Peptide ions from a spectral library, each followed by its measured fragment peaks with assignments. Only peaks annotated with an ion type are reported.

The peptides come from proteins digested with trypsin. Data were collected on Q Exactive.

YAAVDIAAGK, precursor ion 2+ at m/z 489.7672
147.112 0.18 "y1", 157.133 0.08 "internal IA-CO", 185.128 0.02 "internal IA", 204.134 0.07 "y2", 207.112 1.00 "a2"
235.107 0.66 "b2", 275.170 0.19 "y3", 286.138 0.06 "internal AVD", 306.143 0.17 "b3", 346.207 0.18 "y4"
459.292 0.13 "y5", 574.317 0.29 "y6", 673.386 0.27 "y7", 744.421 0.68 "y8", 815.458 0.21 "y9"
Confidence: 99%